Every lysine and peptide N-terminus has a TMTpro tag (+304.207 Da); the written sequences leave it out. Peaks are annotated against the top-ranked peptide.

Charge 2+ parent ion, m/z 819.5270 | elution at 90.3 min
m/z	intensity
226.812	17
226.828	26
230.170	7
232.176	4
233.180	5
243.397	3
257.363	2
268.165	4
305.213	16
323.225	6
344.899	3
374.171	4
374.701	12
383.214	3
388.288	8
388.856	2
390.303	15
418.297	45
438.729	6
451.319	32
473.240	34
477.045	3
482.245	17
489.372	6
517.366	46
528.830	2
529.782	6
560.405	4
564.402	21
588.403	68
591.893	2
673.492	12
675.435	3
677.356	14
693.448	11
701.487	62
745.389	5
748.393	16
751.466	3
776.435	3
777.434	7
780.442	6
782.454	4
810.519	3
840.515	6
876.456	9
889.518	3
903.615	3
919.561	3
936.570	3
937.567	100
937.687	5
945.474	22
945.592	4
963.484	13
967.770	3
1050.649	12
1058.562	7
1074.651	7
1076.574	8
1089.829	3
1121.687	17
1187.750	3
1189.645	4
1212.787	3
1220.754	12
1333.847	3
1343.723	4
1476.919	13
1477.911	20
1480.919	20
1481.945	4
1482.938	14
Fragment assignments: 451.319 [y1]; 564.402 [y2]; 693.448 [y3]; 840.515 [y4]; 937.567 [y5]; 1050.649 [y6]; 1121.687 [y7]; 1220.754 [y8]; 418.297 [b1]; 517.366 [b2]; 588.403 [b3]; 701.487 [b4]; 1074.651 [b7]; 675.435 [y3-H2O]; 919.561 [y5-H2O]; 390.303 [a1]; 489.372 [a2]; 560.405 [a3]; 673.492 [a4]; 810.519 [prec-H2O^2]; 374.171 [internal PFE]; 305.213 [whole tag]
Best candidate: LVALPFELK
Estimated confidence: very high, 99%
Mods: only the fixed ones; Precursor error: -1.1 ppm; Matched intensity: 56%; Bonds covered: 8 of 8; Source protein: Hypothetical metallo hydrolase (Bd2858, Q6MJC3); Location: 136-144; Taxon: Bdellovibrio bacteriovorus; Measured neutral mass: 1637.039 Da; Residues whose order the peaks leave open: none

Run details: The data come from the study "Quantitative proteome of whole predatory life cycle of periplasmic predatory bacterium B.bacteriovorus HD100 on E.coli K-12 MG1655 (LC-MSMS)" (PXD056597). The sample was prepared from Bdellovibrio bacteriovorus HD100. Sample details: strain: HD100 and K-12 MG1655; material: cell pellet; genotype: wild type; medium: Ca/HEPES buffer. The proteins underwent trypsin digestion. Analysis was carried out on Orbitrap Fusion Lumos.